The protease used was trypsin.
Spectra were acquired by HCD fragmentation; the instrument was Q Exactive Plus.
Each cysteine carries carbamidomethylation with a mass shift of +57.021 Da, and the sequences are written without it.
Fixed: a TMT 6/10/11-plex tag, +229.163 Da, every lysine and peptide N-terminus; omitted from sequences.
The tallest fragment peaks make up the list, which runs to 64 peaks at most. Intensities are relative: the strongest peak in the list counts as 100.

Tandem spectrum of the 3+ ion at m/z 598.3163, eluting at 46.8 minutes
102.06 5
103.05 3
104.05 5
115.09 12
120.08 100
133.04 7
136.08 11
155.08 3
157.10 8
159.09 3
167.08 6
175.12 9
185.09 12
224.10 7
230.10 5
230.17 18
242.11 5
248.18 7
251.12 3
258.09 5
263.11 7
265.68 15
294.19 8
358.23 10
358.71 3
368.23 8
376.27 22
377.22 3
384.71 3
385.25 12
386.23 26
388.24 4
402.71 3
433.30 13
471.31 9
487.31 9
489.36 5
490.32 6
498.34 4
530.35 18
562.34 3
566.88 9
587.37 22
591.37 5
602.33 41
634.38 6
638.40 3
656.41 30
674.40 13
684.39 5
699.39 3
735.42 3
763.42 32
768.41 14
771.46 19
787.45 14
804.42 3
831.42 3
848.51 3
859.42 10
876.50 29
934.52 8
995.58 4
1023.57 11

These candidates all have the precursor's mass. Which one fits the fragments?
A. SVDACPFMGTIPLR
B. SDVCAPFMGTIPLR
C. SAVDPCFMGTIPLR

C
Matching b and y ions: 8 for A, 7 for B and 11 for C.

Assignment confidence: almost certain
Fragment annotation: 104.05 [imm. M] | 120.08 [imm. F] | 133.04 [imm. C(cam)] | 175.12 [y1] | 230.17 [whole tag] | 368.23 [y3-NH3] | 385.25 [y3] | 388.24 [b2] | 487.31 [b3] | 498.34 [y4] | 602.33 [b4] | 638.40 [y6-H2O] | 656.41 [y6] | 699.39 [b5] | 787.45 [y7] | 831.42 [a6] | 859.42 [b6] | 934.52 [y8]
Likely interfering peptide: QIYELFPSGPGK, charge 3, m/z 598.68; its peaks: 376.27 [y1] | 433.30 [y2] | 471.31 [b2] | 530.35 [y3] | 587.37 [y4] | 634.38 [b3] | 674.40 [y5] | 763.42 [b4] | 771.46 [y6] | 876.50 [b5] | 1023.57 [b6]